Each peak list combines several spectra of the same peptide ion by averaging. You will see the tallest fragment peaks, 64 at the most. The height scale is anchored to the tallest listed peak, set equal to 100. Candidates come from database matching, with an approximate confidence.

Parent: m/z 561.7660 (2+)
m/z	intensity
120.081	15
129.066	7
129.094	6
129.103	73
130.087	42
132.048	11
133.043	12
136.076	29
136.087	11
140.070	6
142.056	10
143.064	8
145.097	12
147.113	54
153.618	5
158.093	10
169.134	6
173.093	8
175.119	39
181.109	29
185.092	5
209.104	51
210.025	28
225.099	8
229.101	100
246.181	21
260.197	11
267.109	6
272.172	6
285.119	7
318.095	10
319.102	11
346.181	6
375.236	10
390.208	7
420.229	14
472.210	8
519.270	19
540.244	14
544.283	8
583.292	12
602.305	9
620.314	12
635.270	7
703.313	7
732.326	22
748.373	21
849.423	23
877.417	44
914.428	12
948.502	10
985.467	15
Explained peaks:
147.113  y1
260.197  y2
420.229  y3
583.292  y4
914.428  y7
985.467  y8
209.104  b2
540.244  b5
703.313  b6
129.103  y1-H2O
130.087  y1-NH3
181.109  a2
133.043  imm(C(cam))
136.076  imm(Y)
Candidate: HATTEYC(cam)LK 99%
Modified residues: carbamidomethylation on C7
Calculated monoisotopic mass: 1121.5175 Da
Cleavages seen: 6 of 8
Protein's organism: Escherichia coli

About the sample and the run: The sample derives from Escherichia coli. Precursor fragmentation: HCD.